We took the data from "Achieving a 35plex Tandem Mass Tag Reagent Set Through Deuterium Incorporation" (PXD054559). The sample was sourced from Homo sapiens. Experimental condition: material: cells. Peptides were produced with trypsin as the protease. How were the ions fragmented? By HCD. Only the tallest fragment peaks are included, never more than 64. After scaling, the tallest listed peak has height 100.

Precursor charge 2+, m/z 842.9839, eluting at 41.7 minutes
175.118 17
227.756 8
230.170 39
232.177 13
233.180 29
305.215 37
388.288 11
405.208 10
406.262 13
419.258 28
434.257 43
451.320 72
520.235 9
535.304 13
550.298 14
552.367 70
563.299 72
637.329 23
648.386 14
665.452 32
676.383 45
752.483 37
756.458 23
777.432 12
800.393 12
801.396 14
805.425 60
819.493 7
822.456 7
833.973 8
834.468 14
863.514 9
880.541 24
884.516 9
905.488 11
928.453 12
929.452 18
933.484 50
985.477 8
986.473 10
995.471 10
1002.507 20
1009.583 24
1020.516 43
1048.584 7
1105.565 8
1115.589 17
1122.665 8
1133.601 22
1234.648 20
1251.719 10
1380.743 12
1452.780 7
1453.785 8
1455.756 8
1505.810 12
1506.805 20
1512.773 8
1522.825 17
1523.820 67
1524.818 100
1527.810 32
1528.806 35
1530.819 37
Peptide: [+304.2071]-EEIEQSLTK[+304.2071], high
Modifications: a TMTpro tag on the N-terminus and a TMTpro tag on K9
Monoisotopic mass: 1683.9540 Da
Precursor error: -0.5 ppm
Share of listed intensity explained: 53%
Backbone bonds with an ion: 8 of 8
From protein: E3 ubiquitin/ISG15 ligase TRIM25 (TRIM25, Q14258)
Location: 293-301
Organism: Homo sapiens
Neutral mass: 1683.953 Da
Order not fixed by the main ion series: none
Matched peaks: 451.32 = y1, 563.30 = b2, 552.37 = y2, 805.43 = b4, 933.48 = b5, 676.38 = b3, 1020.52 = b6, 434.26 = b1, 752.48 = y4, 305.22 = tag ion, 665.45 = y3, 1009.58 = y6, 880.54 = y5, 1133.60 = b7, 1234.65 = b8, 1002.51 = b6-H2O, 1115.59 = b7-H2O, 834.47 = precursor-NH3++, 648.39 = a3, 406.26 = a1, 535.30 = a2, 777.43 = a4, 905.49 = a5, 1251.72 = y8, 863.51 = y5-NH3, 1122.67 = y7, 833.97 = precursor-H2O++